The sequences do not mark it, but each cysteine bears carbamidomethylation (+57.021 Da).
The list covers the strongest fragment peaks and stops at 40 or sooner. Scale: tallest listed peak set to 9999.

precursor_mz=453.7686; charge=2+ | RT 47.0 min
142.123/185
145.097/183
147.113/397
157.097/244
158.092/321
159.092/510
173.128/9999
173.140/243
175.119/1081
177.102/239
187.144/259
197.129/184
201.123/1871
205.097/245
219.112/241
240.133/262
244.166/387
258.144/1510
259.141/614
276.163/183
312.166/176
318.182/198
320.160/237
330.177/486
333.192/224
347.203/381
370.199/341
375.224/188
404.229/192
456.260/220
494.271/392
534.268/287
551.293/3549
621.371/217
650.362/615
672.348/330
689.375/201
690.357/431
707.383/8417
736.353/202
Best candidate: ITAFVVEK
How sure: strong, 90%
Alternative assignments: none in contention
Mods: none; Elemental formula: C43H71N9O12; Calculated monoisotopic mass: 905.5222 Da; Precursor error: +0.5 ppm; Backbone bonds with an ion: 3 of 7; Taxon: Equus caballus
Peak assignments: y1 147.11, a2 187.14, b2-H2O 197.13, y2-H2O 258.14, y3 375.22, y5 621.37
Likely interfering peptide: SIGVGFATR, charge 2, m/z 454.25; its peaks: y1 175.12, b2 201.12, y3 347.20, y4 494.27, y5 551.29, y6 650.36, y7 707.38

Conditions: Biological source: Equus caballus. The enzyme used for digestion was trypsin. The data were collected using HCD fragmentation.